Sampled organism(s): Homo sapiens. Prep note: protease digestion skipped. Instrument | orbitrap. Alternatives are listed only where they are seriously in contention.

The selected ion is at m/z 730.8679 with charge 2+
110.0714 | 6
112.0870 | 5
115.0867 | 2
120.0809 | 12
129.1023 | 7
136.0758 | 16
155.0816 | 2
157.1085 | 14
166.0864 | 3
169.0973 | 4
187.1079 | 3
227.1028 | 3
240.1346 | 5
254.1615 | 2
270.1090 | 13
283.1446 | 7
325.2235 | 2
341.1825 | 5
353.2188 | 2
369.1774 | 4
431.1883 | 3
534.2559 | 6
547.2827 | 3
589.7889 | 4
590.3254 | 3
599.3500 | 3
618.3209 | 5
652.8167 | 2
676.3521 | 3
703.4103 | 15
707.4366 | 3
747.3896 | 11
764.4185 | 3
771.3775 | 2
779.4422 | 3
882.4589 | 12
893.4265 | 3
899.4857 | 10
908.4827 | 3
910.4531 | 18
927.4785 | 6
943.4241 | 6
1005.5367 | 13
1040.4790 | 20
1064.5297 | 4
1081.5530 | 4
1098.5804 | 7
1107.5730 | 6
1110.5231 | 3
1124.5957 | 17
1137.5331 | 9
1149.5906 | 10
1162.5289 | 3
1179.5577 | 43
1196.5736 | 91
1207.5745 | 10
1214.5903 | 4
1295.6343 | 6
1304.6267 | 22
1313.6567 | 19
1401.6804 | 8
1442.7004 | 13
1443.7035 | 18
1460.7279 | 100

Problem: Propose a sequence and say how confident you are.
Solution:
#1 RPPGREAYPGDVF (confidence 99%)

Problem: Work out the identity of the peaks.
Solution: y1 at 166.0864, y5 at 534.2559, y10 at 1110.5231, y11 at 1207.5745, y12 at 1304.6267, y12 2+ at 652.8167, b2 at 254.1615, b7 at 764.4185, b8 at 927.4785, b10 at 1081.5530, b11 at 1196.5736, b6-NH3 at 676.3521, b7-NH3 at 747.3896, b8-NH3 at 910.4531, b10-NH3 at 1064.5297, b11-NH3 at 1179.5577, b11-H2O 2+ at 589.7889, a8 at 899.4857, precursor at 1460.7279, PGD internal at 270.1090, PGDV internal at 369.1774, immonium R-NH3 at 112.0870, immonium F at 120.0809, immonium Y at 136.0758